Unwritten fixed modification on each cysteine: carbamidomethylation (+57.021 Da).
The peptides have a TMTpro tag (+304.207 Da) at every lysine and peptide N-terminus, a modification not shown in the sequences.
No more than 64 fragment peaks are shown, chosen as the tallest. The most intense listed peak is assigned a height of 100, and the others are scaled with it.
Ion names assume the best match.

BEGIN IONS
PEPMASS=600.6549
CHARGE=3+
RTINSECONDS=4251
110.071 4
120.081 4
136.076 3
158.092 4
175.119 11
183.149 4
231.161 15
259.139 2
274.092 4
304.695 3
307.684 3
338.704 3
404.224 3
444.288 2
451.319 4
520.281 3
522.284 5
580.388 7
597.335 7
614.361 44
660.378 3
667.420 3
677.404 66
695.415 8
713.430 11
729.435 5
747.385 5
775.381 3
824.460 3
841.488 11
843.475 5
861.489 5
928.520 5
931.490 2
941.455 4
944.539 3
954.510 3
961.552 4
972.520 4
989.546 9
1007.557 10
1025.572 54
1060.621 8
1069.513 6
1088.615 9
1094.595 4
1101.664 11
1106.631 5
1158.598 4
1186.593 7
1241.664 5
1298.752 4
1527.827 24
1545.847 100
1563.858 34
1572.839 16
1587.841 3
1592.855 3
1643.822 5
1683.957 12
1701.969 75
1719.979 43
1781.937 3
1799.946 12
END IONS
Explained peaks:
175.12,y1
404.22,y3
614.36,y5
307.68,y5^2
713.43,y6
841.49,y7
928.52,y8
1025.57,y9
231.16,b1^2
304.70,b2^2
775.38,b3
1186.59,b7
158.09,y1-NH3
259.14,y2-NH3
597.34,y5-NH3
695.42,y6-H2O
824.46,y7-NH3
1007.56,y9-H2O
1094.60,y10-H3PO4
1241.66,y11-H3PO4
677.40,b3-H3PO4
861.49,b5-H3PO4
941.46,b5-H2O
989.55,b6-H3PO4
1069.51,b6-H2O
1088.62,b7-H3PO4
1298.75,b9-H3PO4
580.39,a2
747.39,a3
1158.60,a7
1799.95,precursor
120.08,imm(F)
Proposed sequence: RFS[Phospho]PSQVPIQTR (99%)
PTMs: phosphorylation on S3 | Elemental formula: C70[13C]7H128N21[15N]2O24P | Calculated mass: 1798.9416 Da | Mass error: +0.7 ppm | Explained intensity: 46% | Cleavages seen: 9 of 11 | Taxon: Rattus norvegicus

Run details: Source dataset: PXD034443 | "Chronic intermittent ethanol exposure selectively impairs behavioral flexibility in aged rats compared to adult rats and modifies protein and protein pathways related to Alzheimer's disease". Sampled organism(s): Rattus norvegicus. Proteins were proteolysed with trypsin. Note that the instrument was Q Exactive HF.